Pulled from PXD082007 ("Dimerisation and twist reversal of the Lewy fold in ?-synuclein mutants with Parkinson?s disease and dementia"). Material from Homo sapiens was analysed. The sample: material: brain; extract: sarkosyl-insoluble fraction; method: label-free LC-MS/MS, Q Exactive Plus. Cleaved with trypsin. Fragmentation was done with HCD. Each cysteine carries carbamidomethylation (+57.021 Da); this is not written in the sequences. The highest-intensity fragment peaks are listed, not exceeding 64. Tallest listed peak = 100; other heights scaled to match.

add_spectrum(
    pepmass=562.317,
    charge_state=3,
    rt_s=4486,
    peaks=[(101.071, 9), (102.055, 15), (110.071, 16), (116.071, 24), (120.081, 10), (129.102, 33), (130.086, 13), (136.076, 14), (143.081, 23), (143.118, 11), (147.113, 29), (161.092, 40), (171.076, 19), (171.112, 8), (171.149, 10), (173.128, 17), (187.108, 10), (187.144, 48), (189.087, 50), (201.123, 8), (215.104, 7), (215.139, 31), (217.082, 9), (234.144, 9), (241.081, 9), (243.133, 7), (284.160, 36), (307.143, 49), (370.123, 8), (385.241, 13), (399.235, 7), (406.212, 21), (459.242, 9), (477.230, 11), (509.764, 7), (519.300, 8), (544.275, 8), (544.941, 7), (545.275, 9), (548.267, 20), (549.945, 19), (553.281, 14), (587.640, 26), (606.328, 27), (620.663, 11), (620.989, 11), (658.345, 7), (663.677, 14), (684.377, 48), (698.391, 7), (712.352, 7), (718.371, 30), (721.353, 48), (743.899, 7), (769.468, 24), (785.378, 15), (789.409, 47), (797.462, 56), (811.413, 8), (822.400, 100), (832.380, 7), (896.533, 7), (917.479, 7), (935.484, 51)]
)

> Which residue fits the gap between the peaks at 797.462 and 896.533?
The residue mass of valine (V) is 99.068, which matches the gap of 99.071.

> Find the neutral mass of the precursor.
Evaluating 3 × (m/z − 1.00728) gives 1683.929 Da.

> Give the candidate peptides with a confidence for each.
1) VVARSGNIVAGIANESK | very strong

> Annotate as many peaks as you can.
797.46 b8
684.38 b7
789.41 y8
129.10 y1-H2O
718.37 y7
147.11 y1
769.47 a8
548.27 y5
102.06 immonium E
130.09 y1-NH3
477.23 y4
171.15 a2
234.14 y2
399.24 b8²⁺
743.90 y15²⁺
896.53 b9

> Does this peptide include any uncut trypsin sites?
1 in total, after R4.

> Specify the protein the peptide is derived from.
GMP synthase [glutamine-hydrolyzing] (GMPS, P49915), residues 166 to 182.